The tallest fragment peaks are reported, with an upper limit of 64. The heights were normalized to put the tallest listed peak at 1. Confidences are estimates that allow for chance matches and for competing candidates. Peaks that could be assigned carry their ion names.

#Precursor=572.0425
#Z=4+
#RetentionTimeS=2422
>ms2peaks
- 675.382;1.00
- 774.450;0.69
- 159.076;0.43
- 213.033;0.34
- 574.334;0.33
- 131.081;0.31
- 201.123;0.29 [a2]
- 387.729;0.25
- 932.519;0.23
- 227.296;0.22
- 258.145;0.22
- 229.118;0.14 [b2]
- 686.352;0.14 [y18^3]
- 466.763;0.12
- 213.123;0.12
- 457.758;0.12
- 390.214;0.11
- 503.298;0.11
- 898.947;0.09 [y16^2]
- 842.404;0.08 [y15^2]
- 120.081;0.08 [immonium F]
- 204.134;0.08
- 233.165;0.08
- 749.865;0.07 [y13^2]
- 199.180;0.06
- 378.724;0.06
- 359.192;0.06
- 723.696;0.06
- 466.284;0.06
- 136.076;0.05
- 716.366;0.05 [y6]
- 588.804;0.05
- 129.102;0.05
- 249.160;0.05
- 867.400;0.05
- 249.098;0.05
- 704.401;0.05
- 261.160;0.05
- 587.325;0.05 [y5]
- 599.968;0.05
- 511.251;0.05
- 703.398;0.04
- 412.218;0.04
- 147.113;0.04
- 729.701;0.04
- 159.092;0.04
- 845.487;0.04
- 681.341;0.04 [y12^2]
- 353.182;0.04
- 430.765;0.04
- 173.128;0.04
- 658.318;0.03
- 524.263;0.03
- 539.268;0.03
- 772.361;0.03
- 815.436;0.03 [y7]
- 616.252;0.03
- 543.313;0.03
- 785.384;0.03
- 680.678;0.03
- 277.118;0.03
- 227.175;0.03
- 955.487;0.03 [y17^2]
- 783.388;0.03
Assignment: VEFLLNAHSSKDEVQ(+0.98)NAVQR 0.85
PTMs: deamidation on Q15; Molecular formula: C98H157N29O34; Precursor error: -1.7 ppm; Matched intensity: 15%; Backbone bonds with an ion: 9 of 19; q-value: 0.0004; Protein's organism: Homo sapiens; Measured neutral mass: 2284.141 Da; Residues the ladder does not order: V1-E2, N6-A7, S9-E13, N16-R20

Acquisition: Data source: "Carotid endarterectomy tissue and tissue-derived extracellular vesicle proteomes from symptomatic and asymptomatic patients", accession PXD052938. Sample organism: Homo sapiens. The digest was prepared with trypsin. The fragmentation method was HCD, and the measurements were made on Orbitrap Exploris 480.